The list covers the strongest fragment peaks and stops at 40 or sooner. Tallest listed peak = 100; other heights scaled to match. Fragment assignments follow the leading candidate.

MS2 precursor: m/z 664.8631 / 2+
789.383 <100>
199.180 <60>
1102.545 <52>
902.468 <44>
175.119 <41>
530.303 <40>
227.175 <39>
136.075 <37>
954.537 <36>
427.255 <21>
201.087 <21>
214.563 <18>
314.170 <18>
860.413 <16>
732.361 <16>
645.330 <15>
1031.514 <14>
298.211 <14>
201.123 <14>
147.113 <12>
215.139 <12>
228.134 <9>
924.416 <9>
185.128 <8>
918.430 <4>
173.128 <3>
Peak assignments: 175.119 y1 +R, 530.303 y5, 645.330 y6 +D, 732.361 y7 +S, 789.383 y8 +G, 902.468 y9 +I, 1031.514 y10 +E, 1102.545 y11 +A, 227.175 b2 +II, 298.211 b3 +A, 427.255 b4 +E, 199.180 a2, 185.128 int IA, 201.087 int AE, 228.134 int QV, 314.170 int IAE
ID: IIAEIGSDGAQVR
Estimated confidence: firm
Chemical formula: C56H97N17O20 | Monoisotopic mass: 1327.7096 Da | Error: +1.6 ppm | Share of listed intensity explained: 76% | Bond coverage: 8 of 12 | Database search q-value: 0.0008 | Measured neutral mass: 1327.712 Da

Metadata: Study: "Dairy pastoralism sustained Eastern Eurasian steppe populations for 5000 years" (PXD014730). The sample: organism: Homo sapiens (ancient); material: dental calculus; extract: demineralized, SP3 protein extraction. Proteolysis: trypsin. Spectra were acquired on Q Exactive.